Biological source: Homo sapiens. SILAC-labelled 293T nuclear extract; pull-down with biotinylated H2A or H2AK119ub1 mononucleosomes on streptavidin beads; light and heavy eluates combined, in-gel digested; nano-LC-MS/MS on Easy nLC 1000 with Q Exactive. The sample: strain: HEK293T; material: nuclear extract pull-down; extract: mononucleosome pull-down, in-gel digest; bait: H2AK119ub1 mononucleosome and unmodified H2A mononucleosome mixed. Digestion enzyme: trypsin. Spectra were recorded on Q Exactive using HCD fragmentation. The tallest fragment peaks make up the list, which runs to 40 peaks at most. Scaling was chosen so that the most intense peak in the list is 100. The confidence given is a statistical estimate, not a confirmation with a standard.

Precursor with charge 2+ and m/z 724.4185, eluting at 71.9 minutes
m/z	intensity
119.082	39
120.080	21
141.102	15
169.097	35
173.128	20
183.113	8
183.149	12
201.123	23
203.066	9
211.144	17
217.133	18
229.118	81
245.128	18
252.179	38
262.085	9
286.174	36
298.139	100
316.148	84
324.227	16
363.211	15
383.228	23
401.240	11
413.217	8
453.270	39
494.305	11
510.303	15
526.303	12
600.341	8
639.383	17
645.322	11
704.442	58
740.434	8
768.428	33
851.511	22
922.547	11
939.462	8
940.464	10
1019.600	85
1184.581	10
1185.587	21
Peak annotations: 120.080 F immonium, 141.102 internal PA-28, 169.097 internal PA, 183.149 internal LP-28, 201.123 a2, 203.066 internal DS, 211.144 internal LP, 217.133 internal FP-28, 229.118 b2, 245.128 internal FP, 252.179 y2, 298.139 b3-18, 316.148 b3, 324.227 internal PLL, 363.211 y3-18, 413.217 internal PAFP, 453.270 internal PLLE, 494.305 y4, 510.303 y9^2+, 526.303 internal PAFPL, 639.383 internal PAFPLL, 704.442 y6, 851.511 y7, 922.547 y8, 1019.600 y9
Candidate sequences: {"IDSLPAFPLLEPK(+8)": 0.99}
Precursor error: +0.7 ppm
Matched intensity: 75%
Backbone bonds with an ion: 8 of 12
From protein: TATA box-binding protein-associated factor RNA polymerase I subunit C (TAF1C, Q15572)
Residues: 540-552
Order taken from the database: I1-D2, P8-L9, L10-E11, P12-K13